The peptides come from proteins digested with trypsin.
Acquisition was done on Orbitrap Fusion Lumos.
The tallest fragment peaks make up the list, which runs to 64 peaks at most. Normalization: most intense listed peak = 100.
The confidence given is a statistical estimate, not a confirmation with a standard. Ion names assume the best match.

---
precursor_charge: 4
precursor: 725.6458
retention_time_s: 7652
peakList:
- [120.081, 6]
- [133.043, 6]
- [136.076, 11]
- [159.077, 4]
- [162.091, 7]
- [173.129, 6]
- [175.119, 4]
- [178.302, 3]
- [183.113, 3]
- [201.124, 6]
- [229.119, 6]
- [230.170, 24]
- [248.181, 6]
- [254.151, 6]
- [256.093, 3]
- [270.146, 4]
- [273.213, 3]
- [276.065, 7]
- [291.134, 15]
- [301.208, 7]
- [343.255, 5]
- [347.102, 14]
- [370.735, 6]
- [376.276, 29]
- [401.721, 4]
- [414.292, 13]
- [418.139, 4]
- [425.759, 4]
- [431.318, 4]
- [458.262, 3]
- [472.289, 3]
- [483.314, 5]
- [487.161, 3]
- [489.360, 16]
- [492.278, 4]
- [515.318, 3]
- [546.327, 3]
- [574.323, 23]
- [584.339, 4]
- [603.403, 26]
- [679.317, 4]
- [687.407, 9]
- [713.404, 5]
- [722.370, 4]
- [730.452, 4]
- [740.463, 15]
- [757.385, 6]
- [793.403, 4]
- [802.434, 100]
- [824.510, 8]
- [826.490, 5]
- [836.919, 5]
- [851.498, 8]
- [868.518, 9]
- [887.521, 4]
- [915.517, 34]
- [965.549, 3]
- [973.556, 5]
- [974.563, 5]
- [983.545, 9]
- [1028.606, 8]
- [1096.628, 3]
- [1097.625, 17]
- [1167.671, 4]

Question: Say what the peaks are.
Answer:
376.276 → y1 +K[TMT6plex]
489.360 → y2 +L
603.403 → y3 +N
740.463 → y4 +H
370.735 → y4(2+)
868.518 → y5 +Q
983.545 → y6 +D
492.278 → y6(2+)
1096.628 → y7 +L
1167.671 → y8 +A
584.339 → y8(2+)
757.385 → y11(2+) +AC[Carbamidomethyl]D
301.208 → b1 +[TMT6plex]-A
414.292 → b2 +L
574.323 → b3 +C[Carbamidomethyl]
687.407 → b4 +L
802.434 → b5 +D
915.517 → b6 +L
1028.606 → b7 +L
851.498 → y5-NH3
1097.625 → b8-H2O
273.213 → a1
546.327 → a3
887.521 → a6
159.077 → int. SA
173.129 → int. LS-CO
183.113 → int. LS-H2O
201.124 → int. LS
229.119 → int. LD
276.065 → int. C[Carbamidomethyl]D
347.102 → int. AC[Carbamidomethyl]D
418.139 → int. AAC[Carbamidomethyl]D
133.043 → immonium C(cam)
230.170 → tag ion

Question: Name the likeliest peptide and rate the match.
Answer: [TMT6plex]-ALC[Carbamidomethyl]LDLLSLSAAC[Carbamidomethyl]DALDQHNLK[TMT6plex] [0.99]

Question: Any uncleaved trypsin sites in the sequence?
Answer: No, none.

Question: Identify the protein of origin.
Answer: Dystrophin (Dmd, P11531), residues 3111 to 3132.

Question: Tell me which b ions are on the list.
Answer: b1, b2, b3, b4, b5, b6 and b7.

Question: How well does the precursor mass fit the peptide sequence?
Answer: Using the theoretical m/z of 725.6410, one obtains an error of +6.6 ppm.